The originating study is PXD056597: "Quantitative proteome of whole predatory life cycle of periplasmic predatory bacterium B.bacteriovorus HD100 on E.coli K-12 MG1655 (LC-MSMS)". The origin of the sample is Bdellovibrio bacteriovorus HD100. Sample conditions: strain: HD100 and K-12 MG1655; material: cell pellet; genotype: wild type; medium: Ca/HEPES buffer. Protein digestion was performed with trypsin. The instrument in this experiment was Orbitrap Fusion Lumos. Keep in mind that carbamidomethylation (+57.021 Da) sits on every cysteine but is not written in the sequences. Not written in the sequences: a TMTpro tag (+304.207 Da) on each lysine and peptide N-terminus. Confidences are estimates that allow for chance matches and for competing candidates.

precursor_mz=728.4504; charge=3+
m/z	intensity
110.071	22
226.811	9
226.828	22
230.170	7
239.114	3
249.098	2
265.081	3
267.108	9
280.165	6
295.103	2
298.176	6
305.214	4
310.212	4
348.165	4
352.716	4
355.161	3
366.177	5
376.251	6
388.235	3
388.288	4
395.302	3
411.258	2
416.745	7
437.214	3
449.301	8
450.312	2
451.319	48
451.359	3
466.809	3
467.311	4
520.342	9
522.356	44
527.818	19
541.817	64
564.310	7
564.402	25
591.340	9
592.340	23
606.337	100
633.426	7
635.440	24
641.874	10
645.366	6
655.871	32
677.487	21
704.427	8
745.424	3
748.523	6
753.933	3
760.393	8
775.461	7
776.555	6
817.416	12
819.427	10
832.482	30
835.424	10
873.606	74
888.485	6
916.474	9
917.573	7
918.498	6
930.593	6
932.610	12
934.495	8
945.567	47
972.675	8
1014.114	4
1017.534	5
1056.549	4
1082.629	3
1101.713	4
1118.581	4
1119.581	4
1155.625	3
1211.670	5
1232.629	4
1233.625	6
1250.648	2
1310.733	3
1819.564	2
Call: ASQLAGLHEVPVILK [firm]
Backbone bonds with an ion: 13 of 14
Order not shown by the fragments: S2-Q3
Annotated peaks: 110.071 [H immonium], 239.114 [HE-CO internal], 249.098 [HE-H2O internal], 267.108 [HE internal], 305.214 [whole tag], 310.212 [PVI internal], 348.165 [HEV-H2O internal], 366.177 [HEV internal], 376.251 [b1], 437.214 [GLHE internal], 451.319 [y1], 541.817 [b8^2], 564.402 [y2], 591.340 [b3], 606.337 [b9^2], 655.871 [b10^2], 677.487 [y3], 704.427 [b4], 745.424 [b12-NH3^2], 753.933 [b12^2], 775.461 [b5], 776.555 [y4], 832.482 [b6], 873.606 [y5], 917.573 [a7], 945.567 [b7], 972.675 [y6], 1082.629 [b8], 1101.713 [y7], 1211.670 [b9], 1310.733 [b10]